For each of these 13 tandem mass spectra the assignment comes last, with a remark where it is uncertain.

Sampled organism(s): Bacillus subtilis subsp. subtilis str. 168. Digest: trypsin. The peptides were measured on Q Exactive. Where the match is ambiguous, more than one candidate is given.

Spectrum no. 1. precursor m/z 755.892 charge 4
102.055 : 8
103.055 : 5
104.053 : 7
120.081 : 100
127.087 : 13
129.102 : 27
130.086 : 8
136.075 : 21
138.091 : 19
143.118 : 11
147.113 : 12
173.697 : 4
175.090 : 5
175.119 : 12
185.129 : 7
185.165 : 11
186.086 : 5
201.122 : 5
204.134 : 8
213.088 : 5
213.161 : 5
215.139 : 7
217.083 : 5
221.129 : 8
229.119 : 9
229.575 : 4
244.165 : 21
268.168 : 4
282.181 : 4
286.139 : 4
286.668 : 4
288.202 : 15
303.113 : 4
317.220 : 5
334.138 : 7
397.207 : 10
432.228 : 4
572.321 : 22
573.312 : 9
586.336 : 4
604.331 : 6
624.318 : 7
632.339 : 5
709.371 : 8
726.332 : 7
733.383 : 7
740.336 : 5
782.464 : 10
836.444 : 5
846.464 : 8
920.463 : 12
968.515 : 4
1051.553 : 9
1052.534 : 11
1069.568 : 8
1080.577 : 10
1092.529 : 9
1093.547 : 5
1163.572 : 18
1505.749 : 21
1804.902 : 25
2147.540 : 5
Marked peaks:
y1 +K: 147.113
y2 +P: 244.165
y7++: 432.228
y9 +DN: 1092.529
y10 +A: 1163.572
y14: 1505.749
y17 +ADI: 1804.902
b5: 572.321
b5++: 286.668
b7 +PL: 782.464
b9 +AD: 968.515
b10 +T: 1069.568
y1-H2O: 129.102
y1-NH3: 130.086
b10-H2O: 1051.553
b10-NH3: 1052.534
internal LA: 185.129
internal DI-CO: 201.122
internal TI: 215.139
internal DT: 217.083
internal DI: 229.119
internal PLA: 282.181
internal DIG: 286.139
internal FAD: 334.138
internal PLAD: 397.207
imm. M: 104.053
imm. F: 120.081
Plausible peptides:
1. KAQMLPLADTFADIGATIADNFQTN[Deamidated]KPK, 0.45
2. KAQMLPLADTFADIGATIADN[Deamidated]FQTNKPK, 0.25
3. KAQMLPLADTFADIGATIADNFQ[Deamidated]TNKPK, 0.15
Species: Bacillus subtilis

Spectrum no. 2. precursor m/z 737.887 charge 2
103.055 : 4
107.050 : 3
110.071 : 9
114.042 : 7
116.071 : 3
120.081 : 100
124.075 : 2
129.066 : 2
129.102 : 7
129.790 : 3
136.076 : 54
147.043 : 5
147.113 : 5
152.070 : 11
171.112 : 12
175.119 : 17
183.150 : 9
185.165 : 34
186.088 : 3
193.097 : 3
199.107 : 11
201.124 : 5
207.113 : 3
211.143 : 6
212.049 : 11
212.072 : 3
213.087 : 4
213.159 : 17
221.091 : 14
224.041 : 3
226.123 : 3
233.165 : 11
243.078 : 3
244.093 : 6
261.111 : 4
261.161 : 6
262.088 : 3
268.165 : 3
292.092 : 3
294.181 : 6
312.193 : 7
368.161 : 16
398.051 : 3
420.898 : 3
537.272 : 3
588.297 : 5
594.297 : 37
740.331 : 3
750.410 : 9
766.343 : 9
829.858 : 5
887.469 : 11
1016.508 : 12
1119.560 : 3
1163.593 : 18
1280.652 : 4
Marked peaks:
y1 +R: 175.119
y6: 750.410
y7 +H: 887.469
y8 +E: 1016.508
y9 +F: 1163.593
b2 +TP: 199.107
b3 +I: 312.193
b5 +FE: 588.297
b3-H2O: 294.181
a2: 171.112
imm. H: 110.071
imm. F: 120.081
Plausible peptides:
1. TPIFEHTE[Methyl]LFAR, 0.85
Explained intensity: 38%
Species: Bacillus subtilis

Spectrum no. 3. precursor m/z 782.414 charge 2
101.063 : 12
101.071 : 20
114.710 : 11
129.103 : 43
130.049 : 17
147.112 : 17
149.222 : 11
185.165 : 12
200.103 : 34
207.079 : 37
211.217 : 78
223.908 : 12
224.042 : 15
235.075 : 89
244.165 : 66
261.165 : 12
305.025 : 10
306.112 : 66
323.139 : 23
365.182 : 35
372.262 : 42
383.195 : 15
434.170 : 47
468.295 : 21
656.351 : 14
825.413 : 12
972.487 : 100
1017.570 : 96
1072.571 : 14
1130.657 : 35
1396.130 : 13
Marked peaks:
y1 +K: 147.112
y2 +P: 244.165
y3 +K: 372.262
y9: 1017.570
y10 +I: 1130.657
b2 +M[Dioxidation]A: 235.075
b3 +A: 306.112
b4 +Q: 434.170
y1-H2O: 129.103
a2: 207.079
internal AQ: 200.103
imm. Q: 101.071
Plausible peptides:
1. M[Dioxidation]AAQIGAQFLEKPK, 0.90
Explained intensity: 57%
Species: Bacillus subtilis

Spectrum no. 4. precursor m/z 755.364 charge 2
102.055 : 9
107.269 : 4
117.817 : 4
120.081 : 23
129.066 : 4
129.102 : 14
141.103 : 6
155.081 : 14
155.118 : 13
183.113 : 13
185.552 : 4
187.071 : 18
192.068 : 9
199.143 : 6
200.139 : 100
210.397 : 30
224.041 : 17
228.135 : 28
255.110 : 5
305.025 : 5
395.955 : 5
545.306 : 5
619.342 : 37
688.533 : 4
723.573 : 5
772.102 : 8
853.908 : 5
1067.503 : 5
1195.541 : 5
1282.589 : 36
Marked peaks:
y5: 619.342
y8 +EW[Trp->Kynurenin]E: 1067.503
y10 +GA: 1195.541
y11 +S: 1282.589
b2 +NI: 228.135
y1-H2O: 129.102
a2: 200.139
internal GA: 129.066
imm. E: 102.055
imm. F: 120.081
Plausible peptides:
1. NISGAEW[Trp->Kynurenin]EPDFLK, 0.40

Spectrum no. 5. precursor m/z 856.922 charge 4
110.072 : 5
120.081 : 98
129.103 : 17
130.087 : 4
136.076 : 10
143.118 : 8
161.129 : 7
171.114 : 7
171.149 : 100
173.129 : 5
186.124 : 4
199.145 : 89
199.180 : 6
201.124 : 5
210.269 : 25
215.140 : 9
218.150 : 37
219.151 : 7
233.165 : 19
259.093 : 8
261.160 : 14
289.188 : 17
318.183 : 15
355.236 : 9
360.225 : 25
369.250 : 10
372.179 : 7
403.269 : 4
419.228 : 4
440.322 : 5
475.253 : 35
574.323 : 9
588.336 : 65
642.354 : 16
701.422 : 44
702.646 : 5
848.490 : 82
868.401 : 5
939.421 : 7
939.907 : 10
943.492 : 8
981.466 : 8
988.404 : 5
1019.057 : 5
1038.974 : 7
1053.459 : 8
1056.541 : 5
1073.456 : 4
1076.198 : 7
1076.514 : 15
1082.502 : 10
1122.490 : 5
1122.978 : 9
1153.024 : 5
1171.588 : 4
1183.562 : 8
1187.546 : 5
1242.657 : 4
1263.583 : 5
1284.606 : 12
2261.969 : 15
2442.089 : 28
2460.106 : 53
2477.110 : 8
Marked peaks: -
Plausible peptides: no peptide assigned

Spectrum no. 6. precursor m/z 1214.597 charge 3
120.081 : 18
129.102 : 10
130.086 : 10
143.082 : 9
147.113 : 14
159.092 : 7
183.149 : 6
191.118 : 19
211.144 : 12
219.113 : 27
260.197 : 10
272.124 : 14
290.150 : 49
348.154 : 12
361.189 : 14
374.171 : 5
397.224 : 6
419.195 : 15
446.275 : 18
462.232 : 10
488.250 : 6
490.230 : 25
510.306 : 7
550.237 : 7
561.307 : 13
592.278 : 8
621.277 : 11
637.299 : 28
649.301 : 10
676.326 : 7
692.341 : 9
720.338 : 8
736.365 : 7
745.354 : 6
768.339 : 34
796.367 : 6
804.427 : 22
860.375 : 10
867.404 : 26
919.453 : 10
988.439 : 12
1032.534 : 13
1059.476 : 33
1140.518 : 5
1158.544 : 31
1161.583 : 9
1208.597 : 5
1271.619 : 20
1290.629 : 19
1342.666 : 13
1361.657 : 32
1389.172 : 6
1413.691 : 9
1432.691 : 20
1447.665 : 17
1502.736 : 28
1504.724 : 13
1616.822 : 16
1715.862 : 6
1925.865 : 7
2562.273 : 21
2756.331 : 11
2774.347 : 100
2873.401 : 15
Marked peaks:
y1 +K: 147.113
y2 +L: 260.197
y3 +W: 446.275
y4 +D: 561.307
y5 +D: 676.326
y6 +K: 804.427
y7 +D: 919.453
y8 +L: 1032.534
y9 +E: 1161.583
y10 +E: 1290.629
y11 +A: 1361.657
y12 +A: 1432.691
y14 +IA: 1616.822
y22: 2562.273
y24 +PD: 2774.347
y25 +V: 2873.401
y26++ +M: 1502.736
b2 +AF: 219.113
b3 +A: 290.150
b4 +A: 361.189
b5 +E: 490.230
b6 +F: 637.299
b7 +M: 768.339
b8 +V: 867.404
b17: 1925.865
y1-H2O: 129.102
y1-NH3: 130.086
y24-H2O: 2756.331
a2: 191.118
a5: 462.232
precursor-NH3+++: 1208.597
internal AA: 143.082
internal AAE: 272.124
internal AEF: 348.154
internal FAAE: 419.195
internal PDFK: 488.250
internal PDFKQE: 745.354
imm. F: 120.081
imm. W: 159.092
Plausible peptides:
1. AFAAEFMVPDFKQEDQAVIAAAEELDKDDWLK at M+1, 0.90
Explained intensity: 73%
Species: Bacillus subtilis

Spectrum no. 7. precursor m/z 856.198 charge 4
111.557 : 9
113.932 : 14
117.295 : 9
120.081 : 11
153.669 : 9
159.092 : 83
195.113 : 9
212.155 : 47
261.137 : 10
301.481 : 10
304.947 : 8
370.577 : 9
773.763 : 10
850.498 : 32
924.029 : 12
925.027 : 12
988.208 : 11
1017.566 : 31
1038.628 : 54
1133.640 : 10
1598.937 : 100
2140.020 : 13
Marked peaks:
y10: 1038.628
y15: 1598.937
y16++ +T: 850.498
y17++ +F: 924.029
imm. F: 120.081
imm. W: 159.092
Plausible peptides:
1. GASC[+71.0371]TITNIGSAGGQWFTPVINHPE[+14.0157]VAILGIGR, 0.30

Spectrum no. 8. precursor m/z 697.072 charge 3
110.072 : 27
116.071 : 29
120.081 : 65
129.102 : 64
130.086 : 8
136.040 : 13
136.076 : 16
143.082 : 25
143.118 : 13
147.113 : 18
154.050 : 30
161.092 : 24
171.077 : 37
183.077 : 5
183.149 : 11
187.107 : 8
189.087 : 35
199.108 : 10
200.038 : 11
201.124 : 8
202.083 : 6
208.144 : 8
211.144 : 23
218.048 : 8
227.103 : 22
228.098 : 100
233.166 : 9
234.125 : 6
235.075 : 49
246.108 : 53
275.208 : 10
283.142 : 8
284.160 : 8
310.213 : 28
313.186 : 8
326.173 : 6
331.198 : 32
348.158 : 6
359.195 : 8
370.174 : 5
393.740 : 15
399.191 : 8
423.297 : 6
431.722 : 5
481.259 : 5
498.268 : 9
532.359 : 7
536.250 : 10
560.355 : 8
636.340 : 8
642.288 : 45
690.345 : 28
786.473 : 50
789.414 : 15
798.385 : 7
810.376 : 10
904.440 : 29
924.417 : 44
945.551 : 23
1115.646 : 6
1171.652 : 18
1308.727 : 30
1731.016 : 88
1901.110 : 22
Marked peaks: -
Plausible peptides: unassigned

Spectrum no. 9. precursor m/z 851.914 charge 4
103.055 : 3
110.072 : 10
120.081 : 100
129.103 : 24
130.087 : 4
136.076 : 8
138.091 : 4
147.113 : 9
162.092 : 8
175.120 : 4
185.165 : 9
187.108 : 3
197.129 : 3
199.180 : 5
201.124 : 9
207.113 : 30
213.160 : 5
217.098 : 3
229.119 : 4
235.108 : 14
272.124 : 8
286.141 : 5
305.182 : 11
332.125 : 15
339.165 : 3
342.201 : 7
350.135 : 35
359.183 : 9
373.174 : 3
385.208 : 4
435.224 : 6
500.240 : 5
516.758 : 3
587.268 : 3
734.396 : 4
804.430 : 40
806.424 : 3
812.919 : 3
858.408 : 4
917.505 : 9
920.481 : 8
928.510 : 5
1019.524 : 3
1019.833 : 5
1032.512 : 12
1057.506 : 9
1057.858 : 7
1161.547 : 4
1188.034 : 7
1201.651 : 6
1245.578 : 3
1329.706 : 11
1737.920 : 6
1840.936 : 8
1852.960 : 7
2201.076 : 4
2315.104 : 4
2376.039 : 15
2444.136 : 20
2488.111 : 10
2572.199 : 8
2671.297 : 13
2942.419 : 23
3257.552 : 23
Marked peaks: -
Plausible peptides: no confident match

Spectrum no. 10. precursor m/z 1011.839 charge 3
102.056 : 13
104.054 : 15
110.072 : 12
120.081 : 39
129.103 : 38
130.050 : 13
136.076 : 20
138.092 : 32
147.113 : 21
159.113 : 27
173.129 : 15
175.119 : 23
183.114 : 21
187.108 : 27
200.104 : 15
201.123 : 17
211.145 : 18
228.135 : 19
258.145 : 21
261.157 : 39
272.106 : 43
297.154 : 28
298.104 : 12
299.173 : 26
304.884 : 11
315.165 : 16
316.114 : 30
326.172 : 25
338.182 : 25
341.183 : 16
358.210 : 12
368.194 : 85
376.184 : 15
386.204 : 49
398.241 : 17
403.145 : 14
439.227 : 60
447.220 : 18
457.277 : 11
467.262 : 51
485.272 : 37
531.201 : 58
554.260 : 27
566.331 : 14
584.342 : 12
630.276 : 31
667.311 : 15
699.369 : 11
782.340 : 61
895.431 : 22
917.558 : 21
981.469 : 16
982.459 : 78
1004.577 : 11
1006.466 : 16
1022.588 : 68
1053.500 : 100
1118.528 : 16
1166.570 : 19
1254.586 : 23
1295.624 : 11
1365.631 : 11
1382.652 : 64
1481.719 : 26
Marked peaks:
y1 +R: 175.119
y2 +Y: 338.182
y3 +T: 439.227
y4 +N[+0.9840]: 554.260
y6 +NN: 782.340
y7 +L: 895.431
y8 +S: 982.459
y9 +A: 1053.500
y10 +L: 1166.570
y11 +E: 1295.624
y12 +S: 1382.652
y13 +V: 1481.719
y17++: 1006.466
b2 +SV: 187.108
b3 +A: 258.145
b4 +G: 315.165
b5 +A: 386.204
b6 +V: 485.272
b7 +V: 584.342
b8 +D: 699.369
b11 +PLL: 1022.588
y12-NH3: 1365.631
b4-H2O: 297.154
b5-H2O: 368.194
b6-H2O: 467.262
b7-H2O: 566.331
b11-H2O: 1004.577
a2: 159.113
a5: 358.210
a6: 457.277
internal SL-CO: 173.129
internal SL-H2O: 183.114
internal AGA: 200.104
internal SL: 201.123
internal PL: 211.145
internal QV: 228.135
internal PC[+71.0371]: 272.106
internal VAGA: 299.173
internal DPL: 326.172
internal PC[+71.0371]M: 403.145
internal PC[+71.0371]MQV: 630.276
imm. E: 102.056
imm. M: 104.054
imm. Y: 136.076
Plausible peptides:
1. SVAGAVVDPLLPC[+71.0371]MQVSELASLNNN[+0.9840]TYR, 0.45
2. SVAGAVVDPLLPC[+71.0371]MQVSELASLN[+0.9840]NNTYR, 0.40
Species: Bacillus subtilis

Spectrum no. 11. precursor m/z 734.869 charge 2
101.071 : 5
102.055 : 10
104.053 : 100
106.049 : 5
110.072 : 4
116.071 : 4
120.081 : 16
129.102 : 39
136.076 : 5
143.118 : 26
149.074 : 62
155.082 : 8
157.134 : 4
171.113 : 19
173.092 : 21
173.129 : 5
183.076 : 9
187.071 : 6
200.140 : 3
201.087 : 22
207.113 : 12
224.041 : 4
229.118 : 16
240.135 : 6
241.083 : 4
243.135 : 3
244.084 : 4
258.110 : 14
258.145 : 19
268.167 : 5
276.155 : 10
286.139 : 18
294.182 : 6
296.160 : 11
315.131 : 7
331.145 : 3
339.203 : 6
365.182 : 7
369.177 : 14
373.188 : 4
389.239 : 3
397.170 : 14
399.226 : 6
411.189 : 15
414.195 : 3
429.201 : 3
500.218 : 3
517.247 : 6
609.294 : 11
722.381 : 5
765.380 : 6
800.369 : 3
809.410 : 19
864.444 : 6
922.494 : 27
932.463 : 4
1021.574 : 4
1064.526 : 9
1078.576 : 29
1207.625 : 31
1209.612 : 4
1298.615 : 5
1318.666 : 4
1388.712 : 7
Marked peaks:
y2 +FK: 294.182
y6: 765.380
y7 +V: 864.444
y9 +GE[Methyl]: 1064.526
y11 +SF: 1298.615
b2 +AV: 171.113
b3 +S: 258.145
y1-H2O: 129.102
b3-H2O: 240.135
a2: 143.118
imm. Q: 101.071
imm. F: 120.081
Plausible peptides:
1. AVSFGE[Methyl]VLQDDFK, 0.75

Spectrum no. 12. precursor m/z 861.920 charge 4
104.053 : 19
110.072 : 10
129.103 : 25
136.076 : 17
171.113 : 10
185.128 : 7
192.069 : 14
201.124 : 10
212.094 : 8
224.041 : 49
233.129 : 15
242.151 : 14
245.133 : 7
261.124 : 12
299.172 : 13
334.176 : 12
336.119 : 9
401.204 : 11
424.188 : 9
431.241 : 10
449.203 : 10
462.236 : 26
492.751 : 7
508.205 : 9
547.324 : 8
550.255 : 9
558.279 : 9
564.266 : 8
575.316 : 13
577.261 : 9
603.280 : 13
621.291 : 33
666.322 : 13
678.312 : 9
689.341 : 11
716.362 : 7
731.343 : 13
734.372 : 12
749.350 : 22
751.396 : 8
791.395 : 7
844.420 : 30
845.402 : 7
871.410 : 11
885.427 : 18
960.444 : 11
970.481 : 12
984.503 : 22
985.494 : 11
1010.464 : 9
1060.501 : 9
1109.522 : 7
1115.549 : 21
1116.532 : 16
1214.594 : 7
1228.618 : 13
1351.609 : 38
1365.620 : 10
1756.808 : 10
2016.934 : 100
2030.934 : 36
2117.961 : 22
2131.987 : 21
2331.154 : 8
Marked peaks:
y3 +HFK: 431.241
y11: 1351.609
y14 +YNK: 1756.808
y15++ +Y: 960.444
y16 +P: 2016.934
y17 +T: 2117.961
b9: 885.427
b10 +V: 984.503
b10++: 492.751
b11 +M: 1115.549
b11++: 558.279
b12 +L: 1228.618
y1-H2O: 129.103
y12-H2O++: 731.343
internal PYY: 424.188
internal PYYNK: 666.322
imm. M: 104.053
imm. H: 110.072
imm. Y: 136.076
Plausible peptides:
1. KAE[Methyl]EAGVDAVMLVTPYYNKPSQEGMYQHFK, 0.15
2. KAEE[Methyl]AGVDAVMLVTPYYNKPSQEGMYQHFK, 0.15
3. KAEEAGVD[Methyl]AVMLVTPYYNKPSQEGMYQHFK, 0.10

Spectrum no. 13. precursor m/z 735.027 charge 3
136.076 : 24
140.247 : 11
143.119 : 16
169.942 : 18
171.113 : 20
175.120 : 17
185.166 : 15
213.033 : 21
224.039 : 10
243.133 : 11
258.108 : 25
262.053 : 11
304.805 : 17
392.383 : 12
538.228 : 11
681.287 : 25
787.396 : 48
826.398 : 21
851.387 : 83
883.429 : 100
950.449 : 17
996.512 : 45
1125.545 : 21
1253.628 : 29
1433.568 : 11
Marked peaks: -
Plausible peptides: none found